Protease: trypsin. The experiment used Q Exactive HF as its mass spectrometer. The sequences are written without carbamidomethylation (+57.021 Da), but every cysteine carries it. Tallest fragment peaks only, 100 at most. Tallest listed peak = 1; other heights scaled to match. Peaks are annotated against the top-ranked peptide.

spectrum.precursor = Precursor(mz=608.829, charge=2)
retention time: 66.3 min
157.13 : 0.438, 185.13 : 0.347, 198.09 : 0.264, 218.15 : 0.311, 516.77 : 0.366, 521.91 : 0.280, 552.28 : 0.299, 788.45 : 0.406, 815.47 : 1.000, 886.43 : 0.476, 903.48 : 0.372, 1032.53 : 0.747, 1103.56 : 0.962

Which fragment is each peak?
218.15: y2 +AK
788.45: y7
903.48: y8 +D
1032.53: y9 +E
516.77: y9 2+
1103.56: y10 +A
552.28: y10 2+
185.13: b2 +IA
886.43: b8
157.13: a2

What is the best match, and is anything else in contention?
IAEDVSRDLAK
Assignment confidence: 0.99